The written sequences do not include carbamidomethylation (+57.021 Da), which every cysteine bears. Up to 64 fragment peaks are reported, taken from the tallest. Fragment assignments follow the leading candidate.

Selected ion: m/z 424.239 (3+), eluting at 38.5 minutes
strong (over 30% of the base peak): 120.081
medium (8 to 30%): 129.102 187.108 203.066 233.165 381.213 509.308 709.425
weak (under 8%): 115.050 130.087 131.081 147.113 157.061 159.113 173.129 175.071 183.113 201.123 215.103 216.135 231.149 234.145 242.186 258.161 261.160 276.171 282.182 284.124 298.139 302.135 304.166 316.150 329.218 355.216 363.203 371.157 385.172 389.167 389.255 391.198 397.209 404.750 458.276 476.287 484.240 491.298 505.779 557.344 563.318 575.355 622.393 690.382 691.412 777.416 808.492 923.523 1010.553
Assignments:
147.113 → y1
234.145 → y2
381.213 → y3
509.308 → y4
622.393 → y5
709.425 → y6
355.216 → y6^2+
808.492 → y7
404.750 → y7^2+
923.523 → y8
1010.553 → y9
505.779 → y9^2+
261.160 → b2
129.102 → y1-H2O
130.087 → y1-NH3
216.135 → y2-H2O
363.203 → y3-H2O
491.298 → y4-H2O
691.412 → y6-H2O
233.165 → a2
159.113 → int VS-CO
173.129 → int LS-CO
175.071 → int SD-CO
183.113 → int LS-H2O
187.108 → int VS
201.123 → int LS
203.066 → int SD
215.103 → int DV
242.186 → int LK
276.171 → int KF
284.124 → int SDV-H2O
298.139 → int LSD-H2O
302.135 → int SDV
316.150 → int LSD
329.218 → int SLK
389.167 → int SDVS
389.255 → int LKF
476.287 → int SLKF
120.081 → Imm-F
Call: FLSDVSLKFSK
Estimated probability: 0.99
Modified residues: none
Elemental formula: C60H95N13O17
Theoretical neutral mass: 1269.6969 Da
Bonds covered: 9 of 10
Measured neutral mass: 1269.695 Da

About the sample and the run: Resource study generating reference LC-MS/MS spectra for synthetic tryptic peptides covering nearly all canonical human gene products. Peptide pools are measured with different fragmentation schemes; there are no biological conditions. The sample: run type: standard. Which fragmentation method? HCD. Source: synthetic peptides.